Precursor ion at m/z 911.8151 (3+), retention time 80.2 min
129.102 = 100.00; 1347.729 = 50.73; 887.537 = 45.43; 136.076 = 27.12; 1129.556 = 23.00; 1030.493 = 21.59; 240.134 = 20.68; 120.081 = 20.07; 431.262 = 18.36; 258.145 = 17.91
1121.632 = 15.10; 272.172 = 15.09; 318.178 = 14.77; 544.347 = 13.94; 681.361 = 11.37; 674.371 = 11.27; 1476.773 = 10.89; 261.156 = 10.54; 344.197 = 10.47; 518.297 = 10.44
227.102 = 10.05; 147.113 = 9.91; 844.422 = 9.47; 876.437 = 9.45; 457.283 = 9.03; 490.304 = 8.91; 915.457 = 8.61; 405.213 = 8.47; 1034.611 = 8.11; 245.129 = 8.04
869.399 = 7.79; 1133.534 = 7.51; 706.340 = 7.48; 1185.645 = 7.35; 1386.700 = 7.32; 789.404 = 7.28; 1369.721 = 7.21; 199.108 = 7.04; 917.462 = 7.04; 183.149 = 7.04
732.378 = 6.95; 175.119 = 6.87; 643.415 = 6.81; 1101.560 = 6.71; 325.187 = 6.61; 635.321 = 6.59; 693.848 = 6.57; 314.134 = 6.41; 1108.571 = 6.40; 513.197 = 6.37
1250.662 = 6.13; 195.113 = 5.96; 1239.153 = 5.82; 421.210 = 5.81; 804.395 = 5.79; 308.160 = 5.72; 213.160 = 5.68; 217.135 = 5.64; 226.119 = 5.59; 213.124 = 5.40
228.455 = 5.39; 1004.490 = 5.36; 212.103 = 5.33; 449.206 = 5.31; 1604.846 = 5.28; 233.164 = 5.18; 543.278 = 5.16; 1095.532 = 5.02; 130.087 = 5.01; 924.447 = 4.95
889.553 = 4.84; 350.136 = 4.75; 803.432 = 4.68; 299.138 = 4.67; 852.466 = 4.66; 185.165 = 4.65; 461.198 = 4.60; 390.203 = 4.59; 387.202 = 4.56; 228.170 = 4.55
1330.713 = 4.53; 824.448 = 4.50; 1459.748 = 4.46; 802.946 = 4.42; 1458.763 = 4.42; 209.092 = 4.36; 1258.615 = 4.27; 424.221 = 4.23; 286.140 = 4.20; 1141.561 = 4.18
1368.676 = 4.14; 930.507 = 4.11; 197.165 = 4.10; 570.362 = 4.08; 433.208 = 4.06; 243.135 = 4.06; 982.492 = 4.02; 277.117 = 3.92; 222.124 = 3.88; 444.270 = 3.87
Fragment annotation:
ion	m/z
y1-H2O	129.102
y12	1347.729
y8	887.537
imm Y	136.076
b9	1129.556
b8	1030.493
b2-H2O	240.134
imm F	120.081
y4	431.262
b2	258.145
y10	1121.632
y3	318.178
y5	544.347
b5	681.361
y12²⁺	674.371
y13	1476.773
y2	261.156
int(PFV)	344.197
b4	518.297
int(EP)	227.102
y1	147.113
b6	844.422
int(PFVI)	457.283
a4	490.304
b7	915.457
b3	405.213
y9	1034.611
int(FP)	245.129
b11	1386.700
int(EP-CO)	199.108
y6	643.415
a9	1101.560
b11²⁺	693.848
int(PES)	314.134
y19²⁺	1108.571
int(YYAD)	513.197
y11	1250.662
int(VI)	213.160
int(FP-CO)	217.135
int(YADV)	449.206
y14	1604.846
b18²⁺	1095.532
y1-NH3	130.087
int(YAD)	350.136
y15²⁺	852.466
int(VI-CO)	185.165
int(EFI)	390.203
b3-H2O	387.202
int(VK)	228.170
y12-NH3	1330.713
y13-NH3	1459.748
y14²⁺	802.946
y13-H2O	1458.763
int(EP-H2O)	209.092
int(FIY)	424.221
int(ADV)	286.140
b11-H2O	1368.676
int(PFVIL)	570.362
int(EF)	277.117
y8²⁺	444.270
Sequence: KEFIYYADVKEPESFPFVILGNK
P(correct): 99%
PTMs: none | Elemental formula: C132H193N27O36 | Mass error: +4.9 ppm | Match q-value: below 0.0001 | Neutral mass: 2732.423 Da | Order taken from the database: K1-E2, P16-F17

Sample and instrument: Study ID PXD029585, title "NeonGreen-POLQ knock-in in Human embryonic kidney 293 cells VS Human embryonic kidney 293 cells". The sample comes from Homo sapiens. Experimental condition: strain: HEK-293T; material: nuclear extract; extract: mNeonGreen-Trap immunoprecipitation. Enzyme used for proteolysis: trypsin. Which instrument and fragmentation? Orbitrap Exploris 480 and HCD.